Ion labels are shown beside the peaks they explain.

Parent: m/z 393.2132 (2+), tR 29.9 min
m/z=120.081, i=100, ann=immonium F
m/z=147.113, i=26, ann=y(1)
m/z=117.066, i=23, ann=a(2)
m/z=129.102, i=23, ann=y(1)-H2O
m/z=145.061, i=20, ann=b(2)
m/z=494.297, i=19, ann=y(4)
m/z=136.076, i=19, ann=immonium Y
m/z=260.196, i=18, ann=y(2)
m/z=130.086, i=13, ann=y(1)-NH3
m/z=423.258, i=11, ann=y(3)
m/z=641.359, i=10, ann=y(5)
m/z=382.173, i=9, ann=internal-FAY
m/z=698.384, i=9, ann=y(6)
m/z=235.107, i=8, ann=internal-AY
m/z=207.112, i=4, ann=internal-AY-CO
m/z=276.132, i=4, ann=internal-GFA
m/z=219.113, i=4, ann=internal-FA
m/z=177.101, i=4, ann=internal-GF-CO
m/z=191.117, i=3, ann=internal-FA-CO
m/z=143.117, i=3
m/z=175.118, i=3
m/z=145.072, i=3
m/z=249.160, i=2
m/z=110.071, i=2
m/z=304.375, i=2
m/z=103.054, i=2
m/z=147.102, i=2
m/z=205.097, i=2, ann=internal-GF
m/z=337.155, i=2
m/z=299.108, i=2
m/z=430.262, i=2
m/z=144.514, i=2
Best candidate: SGFAYLK
Est. probability: 99%
Chemical formula: C38H56N8O10
Precursor mass error: -0.1 ppm
Matched intensity: 92%
Backbone bonds with an ion: 6 of 6
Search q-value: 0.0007
Precursor neutral mass: 784.412 Da
Residues whose order the peaks leave open: none

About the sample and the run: The specimen is from Prorocentrum donghaiense. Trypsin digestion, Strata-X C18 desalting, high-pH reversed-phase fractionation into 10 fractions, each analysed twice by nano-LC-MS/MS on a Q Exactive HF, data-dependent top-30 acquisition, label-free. Recorded for this sample: material: cells (field phytoplankton); setting: coastal sea, dinoflagellate bloom area; extract: tryptic peptides, high-pH reversed-phase fraction. The digestion used trypsin. MS2 spectra: HCD, acquired on Q Exactive HF.